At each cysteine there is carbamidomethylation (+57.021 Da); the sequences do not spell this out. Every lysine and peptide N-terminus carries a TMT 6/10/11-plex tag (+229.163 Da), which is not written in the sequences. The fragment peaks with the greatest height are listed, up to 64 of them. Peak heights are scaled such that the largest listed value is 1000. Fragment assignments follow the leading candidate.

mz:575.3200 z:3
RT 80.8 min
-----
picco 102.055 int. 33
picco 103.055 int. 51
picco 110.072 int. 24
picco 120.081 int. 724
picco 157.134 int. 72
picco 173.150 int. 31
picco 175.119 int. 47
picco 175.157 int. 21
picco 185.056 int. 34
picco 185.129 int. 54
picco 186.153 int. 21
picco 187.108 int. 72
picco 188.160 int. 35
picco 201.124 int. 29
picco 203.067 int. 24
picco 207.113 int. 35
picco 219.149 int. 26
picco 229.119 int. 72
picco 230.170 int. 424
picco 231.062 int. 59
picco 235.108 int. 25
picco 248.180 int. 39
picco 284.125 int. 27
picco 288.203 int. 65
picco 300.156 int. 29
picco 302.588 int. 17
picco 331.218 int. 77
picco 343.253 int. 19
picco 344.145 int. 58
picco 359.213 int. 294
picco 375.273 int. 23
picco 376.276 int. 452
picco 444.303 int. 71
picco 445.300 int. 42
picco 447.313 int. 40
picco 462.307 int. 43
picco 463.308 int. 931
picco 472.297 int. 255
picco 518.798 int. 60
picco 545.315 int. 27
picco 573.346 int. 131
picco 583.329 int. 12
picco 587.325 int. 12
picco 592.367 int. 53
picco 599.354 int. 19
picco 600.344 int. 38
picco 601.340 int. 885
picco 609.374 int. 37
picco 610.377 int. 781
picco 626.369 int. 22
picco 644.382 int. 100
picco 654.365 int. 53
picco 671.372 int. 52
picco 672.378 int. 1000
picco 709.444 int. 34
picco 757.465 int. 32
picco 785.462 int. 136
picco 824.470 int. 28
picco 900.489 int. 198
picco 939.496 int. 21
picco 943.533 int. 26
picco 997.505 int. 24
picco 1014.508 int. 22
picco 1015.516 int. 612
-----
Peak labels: y(1) +K (376.276); y(2) +S (463.308); y(3) +F (610.377); y(4) +V (709.444); y(5) +D (824.470); y(6) +D (939.496); b(1) +E (359.213); b(2) +L (472.297); b(3) +E (601.340); b(4) +A (672.378); b(5) +L (785.462); b(6) +D (900.489); b(7) +D (1015.516); y(2)-H2O (445.300); y(3)-H2O (592.367); b(3)-H2O (583.329); b(4)-H2O (654.365); b(7)-H2O (997.505); a(1) (331.218); a(2) (444.303); a(3) (573.346); a(4) (644.382); a(5) (757.465); internal-AL-CO (157.134); internal-AL (185.129); internal-LD-CO (201.124); internal-DD-CO (203.067); internal-FS-CO (207.113); internal-LD (229.119); internal-DD (231.062); internal-FS (235.108); internal-ALD (300.156); internal-LDD (344.145); imm(E) (102.055); imm(F) (120.081); tag ion (230.170)
Candidates, best first:
1. ELEALDDVFSK (highly likely, 90%)
Chemical formula: C72[13C]8H128N14[15N]2O25 | Monoisotopic mass: 1722.9446 Da | Mass error: -3.7 ppm | Intensity explained: 89% | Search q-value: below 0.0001 | Species: Mus musculus

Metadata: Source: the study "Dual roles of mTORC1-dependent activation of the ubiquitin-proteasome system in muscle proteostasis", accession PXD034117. Organism: Mus musculus. Experimental condition: material: skeletal muscle. Proteins were cut into peptides with trypsin. MS instrument: Q Exactive HF.